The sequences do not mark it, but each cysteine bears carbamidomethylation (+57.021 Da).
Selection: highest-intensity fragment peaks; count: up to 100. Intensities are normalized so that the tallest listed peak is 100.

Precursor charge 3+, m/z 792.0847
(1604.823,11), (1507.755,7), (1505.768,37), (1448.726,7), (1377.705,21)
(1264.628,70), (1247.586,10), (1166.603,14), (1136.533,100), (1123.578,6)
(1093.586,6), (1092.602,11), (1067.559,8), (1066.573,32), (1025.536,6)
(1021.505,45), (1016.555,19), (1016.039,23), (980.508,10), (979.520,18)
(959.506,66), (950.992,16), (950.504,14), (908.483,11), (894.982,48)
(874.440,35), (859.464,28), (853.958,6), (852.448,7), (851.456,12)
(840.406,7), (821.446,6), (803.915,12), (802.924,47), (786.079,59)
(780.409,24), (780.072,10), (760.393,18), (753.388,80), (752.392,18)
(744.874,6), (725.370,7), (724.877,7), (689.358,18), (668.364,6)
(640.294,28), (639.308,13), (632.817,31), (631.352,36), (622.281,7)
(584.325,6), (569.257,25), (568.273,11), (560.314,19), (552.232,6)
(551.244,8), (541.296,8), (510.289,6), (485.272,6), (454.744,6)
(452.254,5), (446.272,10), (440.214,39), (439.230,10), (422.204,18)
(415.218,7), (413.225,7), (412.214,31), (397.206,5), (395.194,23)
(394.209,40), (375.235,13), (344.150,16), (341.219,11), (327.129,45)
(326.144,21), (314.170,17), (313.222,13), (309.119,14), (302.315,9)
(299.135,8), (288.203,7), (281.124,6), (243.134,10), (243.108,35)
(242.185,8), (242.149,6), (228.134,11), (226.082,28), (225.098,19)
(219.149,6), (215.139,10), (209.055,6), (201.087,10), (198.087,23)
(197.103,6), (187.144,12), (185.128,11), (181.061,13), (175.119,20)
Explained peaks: y1 +R at 175.119, y2 +L at 288.203, y3 +S at 375.235, y4 +A at 446.272, y5 +N at 560.314, y6 +A at 631.352, y7 +E at 760.393, y8 +N at 874.440, y9 +F at 1021.505, y10 +D at 1136.533, y11 +K at 1264.628, y11++ at 632.817, y12 +I at 1377.705, y12++ at 689.358, y13++ +A at 724.877, y14 +G at 1505.768, y14++ at 753.388, y15 +V at 1604.823, y15++ at 802.924, y16++ +L at 859.464, y17++ +A at 894.982, y18++ +E at 959.506, y19++ +I at 1016.039, y20++ +T at 1066.573, b2 +QN at 243.108, y14-NH3++ at 744.874, y18-H2O++ at 950.504, y18-NH3++ at 950.992, b2-H2O at 225.098, b2-NH3 at 226.082, b3-H2O at 326.144, b3-NH3 at 327.129, b4-H2O at 439.230, b4-NH3 at 440.214, b5-H2O at 568.273, b5-NH3 at 569.257, b6-H2O at 639.308, b6-NH3 at 640.294, b7-H2O at 752.392, b8-H2O at 851.456, b8-NH3 at 852.448, b9-H2O at 908.483, b10-H2O at 979.520, b10-NH3 at 980.508, b11-H2O at 1092.602, b11-NH3 at 1093.586, b13-H2O++ at 668.364, p-H2O+++ at 786.079, internal AL at 185.128, internal TI-CO at 187.144, internal EA at 201.087, internal TI at 215.139, internal VGA at 228.134, internal GAI at 242.149, internal IK at 242.185, internal IE at 243.134, internal AIK at 313.222, internal IEA at 314.170, internal ALVG at 341.219, internal TIEA at 415.218
Leading candidate: QNTIEALVGAIKDFNEANASLR
Probability correct: 99%
Modifications: none | Calculated monoisotopic mass: 2373.2288 Da | Mass error: +1.4 ppm | Matched intensity: 76% | Bond coverage: 20 of 21 | Taxon: Giardia duodenalis | Neutral mass: 2373.232 Da | Residues the ladder does not order: Q1-N2

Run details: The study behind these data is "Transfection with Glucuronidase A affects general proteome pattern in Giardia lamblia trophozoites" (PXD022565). Origin (species): Giardia duodenalis assemblage B. Sample details: strain: WBC6; material: trophozoites; genotype: wild type (untransfected); medium: modified TYI-S-33. The proteins had been digested by trypsin. Instrument used: Q Exactive HF. Fragmentation used: HCD.